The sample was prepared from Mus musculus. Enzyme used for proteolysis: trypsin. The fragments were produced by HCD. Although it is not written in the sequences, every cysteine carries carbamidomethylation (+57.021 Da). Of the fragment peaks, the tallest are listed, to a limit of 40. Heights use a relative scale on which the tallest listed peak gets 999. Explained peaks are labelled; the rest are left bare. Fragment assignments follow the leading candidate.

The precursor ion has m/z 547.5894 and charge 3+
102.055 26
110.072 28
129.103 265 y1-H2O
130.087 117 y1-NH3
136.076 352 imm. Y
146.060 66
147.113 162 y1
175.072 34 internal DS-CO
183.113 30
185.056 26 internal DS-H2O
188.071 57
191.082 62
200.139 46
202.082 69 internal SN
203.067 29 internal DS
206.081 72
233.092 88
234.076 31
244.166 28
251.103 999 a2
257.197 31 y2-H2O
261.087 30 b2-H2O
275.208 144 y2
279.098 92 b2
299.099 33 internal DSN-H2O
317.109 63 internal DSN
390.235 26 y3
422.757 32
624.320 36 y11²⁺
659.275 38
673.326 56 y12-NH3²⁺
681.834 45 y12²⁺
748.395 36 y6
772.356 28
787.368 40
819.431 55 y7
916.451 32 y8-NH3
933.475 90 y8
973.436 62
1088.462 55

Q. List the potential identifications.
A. DYDSNLNASRDDKK [0.99]

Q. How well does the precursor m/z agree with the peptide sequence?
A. Theoretical m/z 547.5885; mass error +1.6 ppm.

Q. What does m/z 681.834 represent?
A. m/z 681.834 is y12²⁺: the last 12 residues (DSNLNASRDDKK), charge 2+.